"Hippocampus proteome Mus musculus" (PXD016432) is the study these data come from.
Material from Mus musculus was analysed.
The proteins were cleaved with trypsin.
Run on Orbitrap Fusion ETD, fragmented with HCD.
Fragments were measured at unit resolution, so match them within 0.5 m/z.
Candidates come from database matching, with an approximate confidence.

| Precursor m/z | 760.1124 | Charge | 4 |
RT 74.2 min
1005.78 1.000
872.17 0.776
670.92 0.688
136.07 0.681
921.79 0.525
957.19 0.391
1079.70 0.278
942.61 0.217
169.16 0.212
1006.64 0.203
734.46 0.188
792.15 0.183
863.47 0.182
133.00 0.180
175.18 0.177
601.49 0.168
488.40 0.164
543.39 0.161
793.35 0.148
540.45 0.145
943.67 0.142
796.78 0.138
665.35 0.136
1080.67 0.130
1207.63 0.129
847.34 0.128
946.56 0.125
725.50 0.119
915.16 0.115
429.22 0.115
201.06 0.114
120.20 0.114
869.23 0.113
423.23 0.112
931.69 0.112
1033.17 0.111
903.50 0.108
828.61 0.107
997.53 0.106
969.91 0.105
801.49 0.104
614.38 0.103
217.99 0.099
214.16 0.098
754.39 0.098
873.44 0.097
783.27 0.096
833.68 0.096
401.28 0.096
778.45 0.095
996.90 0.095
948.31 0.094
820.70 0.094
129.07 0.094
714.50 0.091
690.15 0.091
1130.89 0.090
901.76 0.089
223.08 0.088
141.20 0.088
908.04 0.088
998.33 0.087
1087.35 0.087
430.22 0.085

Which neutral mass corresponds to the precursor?
Subtract 1.00728 from the m/z and multiply the result by 4: 3036.420 Da.

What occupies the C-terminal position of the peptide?
Arginine (R).

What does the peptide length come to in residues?
Its length is 25 residues.

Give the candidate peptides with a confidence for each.
GC[+57.0215]SYFYSYPAVC[+57.0215]DFLQHNNLLSILR
Posterior probability: 99%

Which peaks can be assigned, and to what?
1005.78 [y17^2]; 872.17 [y14^2]; 670.92 [y17^3]; 136.07 [imm Y]; 921.79 [y15^2]; 957.19 [y16^2]; 1079.70 [y9]; 942.61 [y8]; 734.46 [y12^2]; 792.15 [y13^2]; 175.18 [y1]; 601.49 [y5]; 488.40 [y4]; 540.45 [y9^2]; 943.67 [y8 M+1]; 1080.67 [y9 M+1]; 1207.63 [y10]; 847.34 [b7-H2O]; 725.50 [y12-H2O^2 or y18^3]; 120.20 [imm F]; 828.61 [y7]; 754.39 [y19^3]; 401.28 [y3]; 778.45 [b6]; 714.50 [y6]; 1130.89 [y19^2]; 1087.35 [y18^2]